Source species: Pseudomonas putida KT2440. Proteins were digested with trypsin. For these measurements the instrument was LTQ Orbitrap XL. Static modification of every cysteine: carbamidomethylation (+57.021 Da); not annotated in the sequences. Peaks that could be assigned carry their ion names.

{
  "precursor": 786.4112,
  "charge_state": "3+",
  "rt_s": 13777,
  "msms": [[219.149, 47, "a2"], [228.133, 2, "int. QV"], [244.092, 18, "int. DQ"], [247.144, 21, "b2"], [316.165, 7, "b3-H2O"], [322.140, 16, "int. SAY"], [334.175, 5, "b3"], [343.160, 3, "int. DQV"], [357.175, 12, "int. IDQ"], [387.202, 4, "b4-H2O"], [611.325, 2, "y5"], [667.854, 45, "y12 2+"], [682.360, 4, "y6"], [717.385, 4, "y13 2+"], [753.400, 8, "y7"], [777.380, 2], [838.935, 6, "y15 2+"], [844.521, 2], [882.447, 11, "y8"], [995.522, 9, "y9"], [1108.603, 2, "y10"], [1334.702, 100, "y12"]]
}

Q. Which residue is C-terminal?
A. R, that is, arginine.

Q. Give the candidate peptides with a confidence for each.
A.
#1 FVSAYIDQVPELLEAAHEVAR: secure

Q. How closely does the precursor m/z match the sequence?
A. Error in ppm: +2.3 (calculated m/z 786.4094).

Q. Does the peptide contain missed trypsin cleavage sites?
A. No site was missed.

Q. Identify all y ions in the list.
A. y5, y6, y7, y8, y9, y10, y12, y13 and y15.